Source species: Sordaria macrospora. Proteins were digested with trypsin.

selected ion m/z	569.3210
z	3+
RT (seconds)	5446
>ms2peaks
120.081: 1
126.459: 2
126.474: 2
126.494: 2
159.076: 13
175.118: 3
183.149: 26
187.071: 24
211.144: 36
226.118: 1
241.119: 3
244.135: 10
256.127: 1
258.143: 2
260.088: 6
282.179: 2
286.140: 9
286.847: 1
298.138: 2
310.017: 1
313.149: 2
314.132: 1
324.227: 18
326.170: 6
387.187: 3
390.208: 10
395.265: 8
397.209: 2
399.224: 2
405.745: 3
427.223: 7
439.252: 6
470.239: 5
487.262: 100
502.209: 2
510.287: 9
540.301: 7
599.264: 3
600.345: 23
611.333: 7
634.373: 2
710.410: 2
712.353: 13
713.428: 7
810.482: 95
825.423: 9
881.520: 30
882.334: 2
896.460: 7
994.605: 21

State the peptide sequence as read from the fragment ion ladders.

The neutral mass is 1704.941 Da for the 3+ precursor at m/z 569.3210.

y fragments, read from the C-terminus, starting with one water and one proton (19.018):
y1 175.118: +156.100 = R
y ion 390.208: +215.090 = a gap that fits N + T, or Q + S (order open)
y ion 487.262: +97.054 = P
y ion 600.345: +113.083 = L/I
y ion 713.428: +113.083 = L/I
y ion 810.482: +97.054 = P
y ion 881.520: +71.038 = A
y ion 994.605: +113.085 = L/I
Remainder from the last y ion to MH+: 711.34 = residues left unassigned

From a start of one proton (1.007), the b ions read from the N-terminal end:
b ion 187.071: +186.064 = a gap that fits W, or A + D, or E + G (order open)
b ion 286.140: +99.069 = V
b ion 387.187: +101.047 = T
b ion 502.209: +115.022 = D
b ion 599.264: +97.055 = P
b ion 712.353: +113.089 = L/I
b ion 825.423: +113.070 = L/I
b ion 896.460: +71.037 = A

These steps get as far as [186.064]VTDPLLAPLLP[215.090]R, leaving the gaps open. L = Leu or Ile.

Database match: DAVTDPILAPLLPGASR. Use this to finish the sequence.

186.064: DA, 186.064 by calculation
215.090: GAS, 215.091 by calculation
Peptide mass: 1704.941 Da (calculated).

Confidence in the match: confident, 99%
Fragment assignments:
487.26	y(5)
810.48	y(8)
211.14	int. PI
881.52	y(9)
183.15	int. PI-CO
187.07	b(2)
600.35	y(6)
994.61	y(10)
324.23	int. PIL
159.08	a(2)
712.35	b(7)
244.14	y(5)++
390.21	y(4)
825.42	b(8)
286.14	b(3)
395.27	int. PILA
896.46	b(9)
713.43	y(7)
326.17	int. DPI
439.25	int. DPIL
470.24	y(5)-NH3
405.75	y(8)++
387.19	b(4)
175.12	y(1)
599.26	b(6)
502.21	b(5)
282.18	int. LAP
313.15	int. PGAS
258.14	a(3)
226.12	int. PGA
314.13	int. TDP